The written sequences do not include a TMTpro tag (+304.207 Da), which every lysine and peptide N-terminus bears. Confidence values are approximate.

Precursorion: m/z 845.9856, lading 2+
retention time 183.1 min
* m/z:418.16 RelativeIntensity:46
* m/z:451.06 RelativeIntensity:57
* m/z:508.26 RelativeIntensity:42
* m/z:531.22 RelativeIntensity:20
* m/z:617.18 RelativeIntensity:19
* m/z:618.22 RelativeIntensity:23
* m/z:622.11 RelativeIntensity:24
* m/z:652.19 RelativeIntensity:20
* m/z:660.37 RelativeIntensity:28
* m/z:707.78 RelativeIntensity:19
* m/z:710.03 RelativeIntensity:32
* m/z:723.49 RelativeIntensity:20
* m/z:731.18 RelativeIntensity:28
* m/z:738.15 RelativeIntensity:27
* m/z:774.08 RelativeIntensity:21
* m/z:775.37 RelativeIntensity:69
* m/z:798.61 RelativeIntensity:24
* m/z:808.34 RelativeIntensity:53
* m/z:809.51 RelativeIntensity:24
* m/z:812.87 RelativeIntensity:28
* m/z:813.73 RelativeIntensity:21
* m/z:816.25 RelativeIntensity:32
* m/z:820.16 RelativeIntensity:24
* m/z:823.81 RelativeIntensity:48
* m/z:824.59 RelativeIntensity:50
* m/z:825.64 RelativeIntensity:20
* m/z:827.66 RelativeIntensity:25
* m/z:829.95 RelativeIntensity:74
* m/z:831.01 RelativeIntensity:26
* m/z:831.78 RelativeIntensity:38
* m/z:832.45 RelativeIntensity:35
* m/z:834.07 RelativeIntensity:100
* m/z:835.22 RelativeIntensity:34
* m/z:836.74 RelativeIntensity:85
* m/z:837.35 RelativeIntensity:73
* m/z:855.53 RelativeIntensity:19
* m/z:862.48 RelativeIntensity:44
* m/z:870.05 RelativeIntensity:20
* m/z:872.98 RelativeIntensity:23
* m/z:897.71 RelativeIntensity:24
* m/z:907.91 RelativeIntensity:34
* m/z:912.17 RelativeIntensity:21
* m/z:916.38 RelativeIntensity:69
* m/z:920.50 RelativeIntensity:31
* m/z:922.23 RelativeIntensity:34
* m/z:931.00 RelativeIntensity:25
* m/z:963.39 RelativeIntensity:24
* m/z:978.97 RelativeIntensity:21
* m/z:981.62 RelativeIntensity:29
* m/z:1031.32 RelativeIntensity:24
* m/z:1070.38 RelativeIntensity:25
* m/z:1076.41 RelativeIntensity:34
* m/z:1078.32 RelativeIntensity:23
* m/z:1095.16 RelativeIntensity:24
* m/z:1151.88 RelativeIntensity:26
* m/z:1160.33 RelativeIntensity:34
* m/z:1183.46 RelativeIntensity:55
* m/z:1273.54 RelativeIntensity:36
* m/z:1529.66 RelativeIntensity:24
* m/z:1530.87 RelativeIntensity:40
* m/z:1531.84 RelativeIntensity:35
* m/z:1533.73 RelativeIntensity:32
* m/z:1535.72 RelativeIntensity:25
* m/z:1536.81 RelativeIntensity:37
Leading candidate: LLQ(deam)DFFNGK
How sure: firm
Molecular formula: C67[13C]14H125N13[15N]4O21; Theoretical neutral mass: 1689.9587 Da; Precursor error: -1.2 ppm; Bond coverage: 7 of 8; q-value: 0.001; Stretches of unproven order: none
Ion assignments: prec-H2O^2 836.74, y5 916.38, b4 775.37, y1 451.06, b7 1183.46, b1 418.16, y2 508.26, y8 1273.54, y7 1160.33, b3 660.37, y6 1031.32, y3 622.11, b2 531.22

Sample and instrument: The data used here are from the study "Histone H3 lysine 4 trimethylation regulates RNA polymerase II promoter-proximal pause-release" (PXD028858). Sampled organism(s): Mus musculus. Recorded for this sample: strain: E14 embryonic stem cells, DPY30-mAID; material: cells; extract: immunoprecipitate; mixed conditions: vehicle (DMSO) 0 h and auxin 8 h; anti-RNA polymerase II and IgG control pull-downs. Digestion enzyme: trypsin. Mass spectrometer Orbitrap Fusion Lumos, fragmentation CID. Expect fragment mass errors of up to 0.5 m/z.